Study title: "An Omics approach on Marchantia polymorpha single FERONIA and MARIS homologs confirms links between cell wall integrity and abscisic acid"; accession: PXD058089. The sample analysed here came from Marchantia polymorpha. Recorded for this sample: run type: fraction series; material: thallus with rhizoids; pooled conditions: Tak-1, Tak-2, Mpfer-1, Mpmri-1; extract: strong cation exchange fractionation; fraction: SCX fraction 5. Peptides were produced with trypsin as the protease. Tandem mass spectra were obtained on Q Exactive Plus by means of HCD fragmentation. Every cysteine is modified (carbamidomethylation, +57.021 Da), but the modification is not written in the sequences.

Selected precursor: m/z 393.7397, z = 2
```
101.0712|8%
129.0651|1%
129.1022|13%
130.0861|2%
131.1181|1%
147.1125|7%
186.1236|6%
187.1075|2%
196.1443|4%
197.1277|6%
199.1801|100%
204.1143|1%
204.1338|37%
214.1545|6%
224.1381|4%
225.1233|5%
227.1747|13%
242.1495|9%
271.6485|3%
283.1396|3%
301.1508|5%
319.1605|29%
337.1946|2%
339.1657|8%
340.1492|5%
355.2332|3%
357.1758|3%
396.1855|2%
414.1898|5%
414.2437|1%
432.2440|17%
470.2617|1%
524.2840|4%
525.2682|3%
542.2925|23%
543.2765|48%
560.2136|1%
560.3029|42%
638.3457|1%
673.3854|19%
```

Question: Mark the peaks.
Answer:
Q immonium	101.0712
y1-H2O	129.1022
y1-NH3	130.0861
y1	147.1125
y2-H2O	186.1236
y2-NH3	187.1075
a2	199.1801
y2	204.1338
internal IQ-CO	214.1545
b2	227.1747
internal IQ	242.1495
y5-H2O^2+	271.6485
y3-H2O	301.1508
y3	319.1605
y6^2+	337.1946
b3	355.2332
internal QID	357.1758
y4	432.2440
internal IQID	470.2617
y5-H2O	542.2925
y5-NH3	543.2765
y5	560.3029
y6	673.3854

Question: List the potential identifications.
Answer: LIQIDGK
Confidence in the match: high
Other possibilities: n/a

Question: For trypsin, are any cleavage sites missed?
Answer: No, none.

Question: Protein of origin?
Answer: 40S ribosomal protein S4 (AXG93_2167s1280, A0A176W437), residues 69 to 75.

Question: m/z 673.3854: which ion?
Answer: m/z 673.3854 is assigned as y6, that is, the last 6 residues (IQIDGK), charge 1+.

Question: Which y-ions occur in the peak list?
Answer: y1, y2, y3, y4, y5 and y6.